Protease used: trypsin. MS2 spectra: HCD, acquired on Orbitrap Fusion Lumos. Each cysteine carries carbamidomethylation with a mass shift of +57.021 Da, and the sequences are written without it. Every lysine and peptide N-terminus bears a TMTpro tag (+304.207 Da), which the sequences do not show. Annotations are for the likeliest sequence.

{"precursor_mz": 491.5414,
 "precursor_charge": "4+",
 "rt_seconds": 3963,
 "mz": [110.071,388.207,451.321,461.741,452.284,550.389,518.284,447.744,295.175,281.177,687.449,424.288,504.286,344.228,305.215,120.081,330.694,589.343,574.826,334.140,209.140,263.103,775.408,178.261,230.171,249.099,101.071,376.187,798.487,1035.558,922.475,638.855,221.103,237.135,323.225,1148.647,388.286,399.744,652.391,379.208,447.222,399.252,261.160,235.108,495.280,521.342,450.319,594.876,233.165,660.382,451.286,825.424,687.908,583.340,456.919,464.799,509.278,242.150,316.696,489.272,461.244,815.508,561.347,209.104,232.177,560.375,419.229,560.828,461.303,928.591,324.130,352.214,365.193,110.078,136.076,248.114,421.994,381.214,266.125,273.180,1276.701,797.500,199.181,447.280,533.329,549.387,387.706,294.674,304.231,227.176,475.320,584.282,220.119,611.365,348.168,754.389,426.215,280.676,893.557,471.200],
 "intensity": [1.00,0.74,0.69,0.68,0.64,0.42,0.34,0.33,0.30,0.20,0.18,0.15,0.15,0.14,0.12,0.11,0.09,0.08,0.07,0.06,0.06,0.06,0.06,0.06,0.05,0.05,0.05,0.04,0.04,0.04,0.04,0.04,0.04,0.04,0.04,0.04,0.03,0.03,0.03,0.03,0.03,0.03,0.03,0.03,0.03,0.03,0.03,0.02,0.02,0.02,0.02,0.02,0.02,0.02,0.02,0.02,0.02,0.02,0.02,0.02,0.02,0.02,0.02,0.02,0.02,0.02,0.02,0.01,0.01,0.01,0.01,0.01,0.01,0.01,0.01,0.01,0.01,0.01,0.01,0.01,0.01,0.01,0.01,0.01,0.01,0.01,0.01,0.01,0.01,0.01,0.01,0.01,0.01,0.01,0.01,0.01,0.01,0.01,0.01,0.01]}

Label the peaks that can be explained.
451.321 y_1+; 550.389 y_2+; 687.449 y_3+; 344.228 y_3++; 815.508 y_4+; 928.591 y_5+; 464.799 y_5++; 521.342 y_6++; 594.876 y_7++; 652.391 y_8++; 687.908 y_9++; 452.284 b_1+; 589.343 b_2+; 295.175 b_2++; 660.382 b_3+; 330.694 b_3++; 775.408 b_4+; 388.207 b_4++; 922.475 b_5+; 461.741 b_5++; 1035.558 b_6+; 518.284 b_6++; 1148.647 b_7+; 574.826 b_7++; 1276.701 b_8+; 638.855 b_8++; 797.500 y_4-H2O+; 798.487 y_4-NH3+; 399.744 y_4-NH3++; 509.278 b_6-H2O++; 424.288 a_1+; 561.347 a_2+; 199.181 int. LL-CO; 209.104 int. HA; 209.140 int. HV-CO; 227.176 int. LL; 233.165 int. FL-CO; 235.108 int. DF-CO; 237.135 int. HV; 242.150 int. LQ; 261.160 int. FL; 263.103 int. DF; 266.125 int. QH; 324.130 int. HAD; 334.140 int. ADF; 365.193 int. QHV; 376.187 int. DFL; 379.208 int. LQH; 447.222 int. ADFL; 471.200 int. HADF; 489.272 int. DFLL; 101.071 immonium Q; 110.071 immonium H; 120.081 immonium F; 305.215 whole tag

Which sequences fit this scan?
FHADFLLQHVK (99%)

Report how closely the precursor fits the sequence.
+1.4 ppm, based on a calculated m/z of 491.5407.

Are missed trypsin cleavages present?
Zero missed sites.

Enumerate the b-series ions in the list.
b1, b2, b3, b4, b5, b6, b7 and b8.

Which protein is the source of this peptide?
Serine hydrolase BPHL (Bphl, Q8R164), residues 250 to 260.